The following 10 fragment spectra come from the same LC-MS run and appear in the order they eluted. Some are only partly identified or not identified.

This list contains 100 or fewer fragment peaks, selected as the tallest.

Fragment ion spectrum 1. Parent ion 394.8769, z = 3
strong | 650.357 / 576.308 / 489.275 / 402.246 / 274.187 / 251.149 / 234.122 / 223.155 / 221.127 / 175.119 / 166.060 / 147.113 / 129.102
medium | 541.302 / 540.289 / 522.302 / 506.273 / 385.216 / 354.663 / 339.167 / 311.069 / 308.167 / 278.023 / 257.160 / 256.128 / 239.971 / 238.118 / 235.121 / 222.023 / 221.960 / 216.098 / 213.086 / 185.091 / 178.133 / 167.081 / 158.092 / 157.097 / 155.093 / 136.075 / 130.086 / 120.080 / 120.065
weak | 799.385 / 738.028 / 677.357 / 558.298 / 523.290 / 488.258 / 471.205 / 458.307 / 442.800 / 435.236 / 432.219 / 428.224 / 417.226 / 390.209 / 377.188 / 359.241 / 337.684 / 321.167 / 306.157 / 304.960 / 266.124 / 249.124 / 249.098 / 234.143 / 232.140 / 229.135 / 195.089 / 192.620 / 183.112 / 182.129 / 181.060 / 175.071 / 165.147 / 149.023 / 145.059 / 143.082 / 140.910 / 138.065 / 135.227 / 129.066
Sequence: LHPSATSSQVR
Est. probability: 99%
Calculated monoisotopic mass: 1181.6153 Da
Precursor mass error: -5.4 ppm
Fragment annotation: 157.097 int. PS-CO | 158.092 y1-NH3 | 167.081 int. PS-H2O | 175.071 int. SS | 175.119 y1 | 185.091 int. PS | 216.098 int. SQ | 223.155 a2 | 235.121 int. HP | 238.118 int. PSA-H2O | 251.149 b2 | 256.128 int. PSA | 257.160 y2-NH3 | 274.187 y2 | 385.216 y3-NH3 | 402.246 y3 | 417.226 b4-H2O | 435.236 b4 | 488.258 b5-H2O | 489.275 y4 | 506.273 b5 | 558.298 y5-H2O | 576.308 y5 | 677.357 y6

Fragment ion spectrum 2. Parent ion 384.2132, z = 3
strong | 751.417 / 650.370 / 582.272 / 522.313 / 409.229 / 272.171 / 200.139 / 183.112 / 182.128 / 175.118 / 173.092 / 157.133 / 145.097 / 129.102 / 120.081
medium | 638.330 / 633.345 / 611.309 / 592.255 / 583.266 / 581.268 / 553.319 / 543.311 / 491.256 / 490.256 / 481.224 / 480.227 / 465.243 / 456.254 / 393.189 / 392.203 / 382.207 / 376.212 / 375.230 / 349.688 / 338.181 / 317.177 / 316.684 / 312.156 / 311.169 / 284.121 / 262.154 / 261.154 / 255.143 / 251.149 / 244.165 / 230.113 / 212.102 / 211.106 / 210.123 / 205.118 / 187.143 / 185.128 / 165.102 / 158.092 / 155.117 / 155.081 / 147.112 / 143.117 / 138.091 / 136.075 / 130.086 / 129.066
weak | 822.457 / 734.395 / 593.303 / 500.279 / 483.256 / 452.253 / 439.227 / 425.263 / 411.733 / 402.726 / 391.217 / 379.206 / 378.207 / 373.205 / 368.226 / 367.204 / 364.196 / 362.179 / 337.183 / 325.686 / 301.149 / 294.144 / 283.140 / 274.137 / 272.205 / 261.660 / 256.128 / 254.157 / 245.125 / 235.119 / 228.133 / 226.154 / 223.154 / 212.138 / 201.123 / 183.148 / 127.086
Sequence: QVTATQLHPR
Est. probability: 99%
Calculated monoisotopic mass: 1149.6255 Da
Precursor mass error: -6.7 ppm
Fragment annotation: 145.097 int. TA-CO | 155.081 int. TA-H2O | 158.092 y1-NH3 | 173.092 int. TA | 175.118 y1 | 183.112 int. VT-H2O | 200.139 a2 | 201.123 int. VT | 205.118 y3 2+ | 210.123 b2-H2O | 211.106 b2-NH3 | 212.102 int. TQ-H2O | 223.154 int. LH-CO | 228.133 b2 | 230.113 int. TQ | 235.119 int. HP | 251.149 int. LH | 255.143 y2-NH3 | 256.128 int. TAT-H2O | 261.660 y4 2+ | 272.171 y2 | 274.137 int. TAT | 283.140 int. ATQ-H2O | 301.149 int. ATQ | 311.169 b3-H2O | 312.156 b3-NH3 | 317.177 y5-NH3 2+ | 325.686 y5 2+ | 367.204 y6-H2O 2+ | 373.205 int. VTAT | 376.212 y6 2+ | 378.207 prec-H2O 3+ | 379.206 int. QLH | 382.207 b4-H2O | 391.217 y3-H2O | 392.203 y3-NH3 | 402.726 y7-H2O 2+ | 409.229 y3 | 411.733 y7 2+ | 483.256 b5-H2O | 522.313 y4 | 611.309 b6-H2O | 633.345 y5-NH3 | 650.370 y5 | 734.395 y6-NH3 | 751.417 y6 | 822.457 y7

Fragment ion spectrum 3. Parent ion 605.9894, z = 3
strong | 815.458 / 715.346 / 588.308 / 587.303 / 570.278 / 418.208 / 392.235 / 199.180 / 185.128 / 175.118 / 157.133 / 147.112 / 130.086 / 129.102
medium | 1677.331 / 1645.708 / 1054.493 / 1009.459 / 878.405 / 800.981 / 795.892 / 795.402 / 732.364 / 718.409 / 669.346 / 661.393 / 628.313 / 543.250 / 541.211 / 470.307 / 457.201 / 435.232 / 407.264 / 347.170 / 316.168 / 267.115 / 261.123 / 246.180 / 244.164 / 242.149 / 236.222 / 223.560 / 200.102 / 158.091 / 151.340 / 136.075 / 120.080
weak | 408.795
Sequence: ILKEDKNC(+57.02)PGSSQLVK
Est. probability: 90%
Calculated monoisotopic mass: 1814.9560 Da
Precursor mass error: -5.3 ppm
Fragment annotation: 129.102 y1-H2O | 130.086 y1-NH3 | 147.112 y1 | 199.180 a2 | 244.164 y4 2+ | 246.180 y2 | 457.201 int. PGSSQ | 661.393 y6 | 718.409 y7 | 795.402 y14 2+ | 815.458 y8

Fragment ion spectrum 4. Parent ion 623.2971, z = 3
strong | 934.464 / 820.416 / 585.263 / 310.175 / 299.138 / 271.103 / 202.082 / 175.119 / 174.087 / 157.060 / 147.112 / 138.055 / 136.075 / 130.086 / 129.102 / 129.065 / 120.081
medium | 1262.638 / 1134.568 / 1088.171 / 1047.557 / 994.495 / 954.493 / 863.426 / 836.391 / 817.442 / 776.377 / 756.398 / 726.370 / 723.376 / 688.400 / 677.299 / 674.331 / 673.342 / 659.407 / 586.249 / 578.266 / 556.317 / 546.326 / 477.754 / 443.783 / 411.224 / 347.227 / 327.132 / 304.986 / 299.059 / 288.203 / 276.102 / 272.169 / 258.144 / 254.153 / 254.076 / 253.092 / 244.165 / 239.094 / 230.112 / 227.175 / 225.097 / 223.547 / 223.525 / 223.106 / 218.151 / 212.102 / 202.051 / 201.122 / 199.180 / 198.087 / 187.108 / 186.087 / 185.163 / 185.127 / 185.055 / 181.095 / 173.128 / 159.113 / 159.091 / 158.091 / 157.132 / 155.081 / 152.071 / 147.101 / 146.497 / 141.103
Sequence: NSSVAM(+15.99)GASLAHSEYSLK
Est. probability: 99%
Calculated monoisotopic mass: 1866.8782 Da
Precursor mass error: -4.7 ppm
Fragment annotation: 129.102 y1-H2O | 130.086 y1-NH3 | 136.075 imm. Y | 147.112 y1 | 174.087 a2 | 185.055 b2-NH3 | 202.082 b2 | 258.144 int. SVA | 271.103 b3-H2O | 276.102 int. AM(+15.99)G | 347.227 y3 | 726.370 y6 | 863.426 y7 | 934.464 y8 | 1047.557 y9 | 1134.568 y10 | 1262.638 y12

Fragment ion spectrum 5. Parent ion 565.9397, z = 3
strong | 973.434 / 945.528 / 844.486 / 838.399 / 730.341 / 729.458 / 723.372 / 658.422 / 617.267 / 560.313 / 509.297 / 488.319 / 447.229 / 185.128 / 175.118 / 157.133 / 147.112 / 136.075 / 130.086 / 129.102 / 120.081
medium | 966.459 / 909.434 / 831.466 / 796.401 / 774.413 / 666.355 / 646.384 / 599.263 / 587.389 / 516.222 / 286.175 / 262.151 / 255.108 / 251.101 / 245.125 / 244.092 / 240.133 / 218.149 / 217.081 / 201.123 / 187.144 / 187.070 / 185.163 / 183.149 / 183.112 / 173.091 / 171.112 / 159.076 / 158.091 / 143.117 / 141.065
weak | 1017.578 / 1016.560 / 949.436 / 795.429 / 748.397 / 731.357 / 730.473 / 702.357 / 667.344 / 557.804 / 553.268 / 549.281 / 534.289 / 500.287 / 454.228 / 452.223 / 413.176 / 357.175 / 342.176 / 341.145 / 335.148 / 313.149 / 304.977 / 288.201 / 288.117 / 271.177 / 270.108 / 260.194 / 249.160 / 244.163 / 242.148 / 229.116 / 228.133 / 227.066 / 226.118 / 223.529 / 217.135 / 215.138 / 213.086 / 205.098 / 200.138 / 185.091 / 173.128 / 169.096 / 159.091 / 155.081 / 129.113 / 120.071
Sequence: M(+15.99)RPDTLQDYIGQSR
Est. probability: 99%
Calculated monoisotopic mass: 1694.8046 Da
Precursor mass error: -4.3 ppm
Fragment annotation: 129.113 imm. R | 136.075 imm. Y | 158.091 y1-NH3 | 175.118 y1 | 245.125 y2-NH3 | 262.151 y2 | 357.175 int. LQD | 447.229 y4 | 452.223 b4-CH4SO | 516.222 b4 | 553.268 b5-CH4SO | 560.313 y5 | 599.263 b5-H2O | 617.267 b5 | 666.355 b6-CH4SO | 702.357 a6 | 723.372 y6 | 730.341 b6 | 838.399 y7 | 909.434 b8-CH4SO | 949.436 y8-NH3 | 966.459 y8 | 973.434 b8

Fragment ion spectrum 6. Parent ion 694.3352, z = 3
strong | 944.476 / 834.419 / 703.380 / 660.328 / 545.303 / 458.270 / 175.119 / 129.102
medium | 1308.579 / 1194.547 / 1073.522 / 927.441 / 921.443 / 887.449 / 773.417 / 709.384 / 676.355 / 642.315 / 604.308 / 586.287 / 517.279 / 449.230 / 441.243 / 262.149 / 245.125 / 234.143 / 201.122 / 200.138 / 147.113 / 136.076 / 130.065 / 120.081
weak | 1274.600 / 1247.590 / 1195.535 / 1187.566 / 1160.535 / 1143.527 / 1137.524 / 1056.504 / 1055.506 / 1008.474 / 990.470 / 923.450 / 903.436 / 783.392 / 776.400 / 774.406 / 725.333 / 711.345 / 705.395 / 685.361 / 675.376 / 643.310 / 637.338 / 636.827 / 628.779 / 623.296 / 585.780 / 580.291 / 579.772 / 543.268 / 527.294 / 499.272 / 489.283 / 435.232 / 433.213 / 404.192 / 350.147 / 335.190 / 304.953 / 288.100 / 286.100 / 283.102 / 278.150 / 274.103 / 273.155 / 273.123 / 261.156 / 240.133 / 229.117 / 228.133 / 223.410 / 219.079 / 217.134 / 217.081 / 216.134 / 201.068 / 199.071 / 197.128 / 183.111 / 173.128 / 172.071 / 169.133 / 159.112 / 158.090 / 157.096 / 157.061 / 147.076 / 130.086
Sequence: KGSMISVMSSEGNIDSPVSR
Est. probability: 99%
Calculated monoisotopic mass: 2079.9929 Da
Precursor mass error: -4.4 ppm
Fragment annotation: 158.090 y1-NH3 | 169.133 int. PV-CO | 172.071 int. GN | 173.128 int. IS-CO | 175.119 y1 | 183.111 int. IS-H2O | 197.128 int. PV | 199.071 int. SE-H2O | 200.138 int. NI-CO | 201.068 int. SM-H2O | 201.122 int. IS | 217.081 int. SE | 219.079 int. SM | 228.133 int. NI | 229.117 int. ID | 245.125 y2-NH3 | 262.149 y2 | 273.155 b3 | 274.103 int. SEG | 404.192 b4 | 435.232 y8-H2O 2+ | 441.243 y4-NH3 | 458.270 y4 | 489.283 a5 | 499.272 b5-H2O | 517.279 b5 | 527.294 y5-H2O | 545.303 y5 | 604.308 b6 | 642.315 y6-H2O | 643.310 y6-NH3 | 660.328 y6 | 685.361 b7-H2O | 703.380 b7 | 711.345 b14 2+ | 773.417 y7 | 834.419 b8 | 887.449 y8 | 903.436 b9-H2O | 921.443 b9 | 927.441 y9-NH3 | 944.476 y9 | 990.470 b10-H2O | 1008.474 b10 | 1055.506 y10-H2O | 1056.504 y10-NH3 | 1073.522 y10 | 1137.524 b11 | 1143.527 y11-NH3 | 1160.535 y11 | 1194.547 b12 | 1247.590 y12 | 1308.579 b13

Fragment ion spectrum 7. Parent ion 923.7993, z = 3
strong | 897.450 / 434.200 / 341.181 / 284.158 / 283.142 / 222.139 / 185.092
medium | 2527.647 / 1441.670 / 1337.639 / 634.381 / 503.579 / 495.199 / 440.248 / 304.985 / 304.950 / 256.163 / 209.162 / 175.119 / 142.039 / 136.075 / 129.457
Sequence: not identified

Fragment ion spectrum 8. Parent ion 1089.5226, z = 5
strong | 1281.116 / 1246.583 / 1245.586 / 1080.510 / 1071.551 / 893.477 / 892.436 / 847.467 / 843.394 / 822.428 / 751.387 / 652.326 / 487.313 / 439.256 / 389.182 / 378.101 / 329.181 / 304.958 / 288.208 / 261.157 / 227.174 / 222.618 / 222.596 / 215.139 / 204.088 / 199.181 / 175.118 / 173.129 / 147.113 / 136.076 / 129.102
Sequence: unidentified

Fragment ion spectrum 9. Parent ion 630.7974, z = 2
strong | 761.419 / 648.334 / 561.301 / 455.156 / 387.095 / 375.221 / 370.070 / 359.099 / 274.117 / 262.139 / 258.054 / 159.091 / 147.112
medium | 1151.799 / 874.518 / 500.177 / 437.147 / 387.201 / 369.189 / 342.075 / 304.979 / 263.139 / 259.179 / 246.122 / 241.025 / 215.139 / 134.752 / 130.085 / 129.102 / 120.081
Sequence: unidentified

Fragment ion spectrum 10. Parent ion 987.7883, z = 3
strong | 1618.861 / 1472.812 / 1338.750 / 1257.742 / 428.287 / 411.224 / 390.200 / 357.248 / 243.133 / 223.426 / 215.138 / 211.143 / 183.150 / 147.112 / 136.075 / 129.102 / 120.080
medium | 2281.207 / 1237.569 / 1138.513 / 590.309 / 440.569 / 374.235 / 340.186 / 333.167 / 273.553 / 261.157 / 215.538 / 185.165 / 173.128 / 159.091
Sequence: not identified

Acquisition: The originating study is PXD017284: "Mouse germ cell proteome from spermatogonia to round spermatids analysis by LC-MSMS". The sample originates from Mus musculus. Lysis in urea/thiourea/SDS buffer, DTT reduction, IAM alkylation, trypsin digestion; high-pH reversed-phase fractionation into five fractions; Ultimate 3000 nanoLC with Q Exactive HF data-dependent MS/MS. The sample: material: male germ cells; fraction: fraction 3. Protease used: trypsin. The instrument in this experiment was Q Exactive HF; ions were fragmented by HCD.